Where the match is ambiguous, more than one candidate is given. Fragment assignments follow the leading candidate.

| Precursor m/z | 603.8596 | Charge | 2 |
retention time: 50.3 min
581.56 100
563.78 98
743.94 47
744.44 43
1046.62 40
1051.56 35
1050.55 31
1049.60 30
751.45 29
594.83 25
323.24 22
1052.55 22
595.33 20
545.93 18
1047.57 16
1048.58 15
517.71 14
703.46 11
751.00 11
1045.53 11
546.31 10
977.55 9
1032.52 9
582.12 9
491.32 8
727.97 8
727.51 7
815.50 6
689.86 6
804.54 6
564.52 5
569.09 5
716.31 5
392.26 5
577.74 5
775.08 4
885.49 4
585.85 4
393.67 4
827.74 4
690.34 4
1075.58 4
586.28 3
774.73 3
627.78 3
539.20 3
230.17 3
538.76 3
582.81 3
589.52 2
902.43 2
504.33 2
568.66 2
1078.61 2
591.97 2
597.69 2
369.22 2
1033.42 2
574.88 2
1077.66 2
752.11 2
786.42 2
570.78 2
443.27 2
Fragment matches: b1 392.26, b2 491.32, y5 504.33, prec-H2O(2+) 594.83, b4 703.46, y7 716.31, b5-H2O 786.42, b5 804.54, y8 815.50, b8 1032.52, b8 isotope 1033.42
First choice: (tmtpro)-SVLVTGGNR
Match confidence: 90%
Alternative assignments: none
Monoisotopic mass: 1205.7053 Da | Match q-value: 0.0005 | Neutral mass: 1205.705 Da

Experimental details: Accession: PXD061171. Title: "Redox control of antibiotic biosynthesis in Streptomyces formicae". Sample: Streptomyces formicae. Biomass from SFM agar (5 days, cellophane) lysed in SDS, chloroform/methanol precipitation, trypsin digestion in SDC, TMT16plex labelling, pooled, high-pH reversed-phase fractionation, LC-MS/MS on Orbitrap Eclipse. Experimental condition: material: whole-cell biomass; medium: SFM agar; time: 5 days growth. The peptides result from digestion with trypsin. How were the spectra acquired? On Orbitrap Eclipse, using CID. Fragment masses are of low resolution, good to about 0.5 m/z.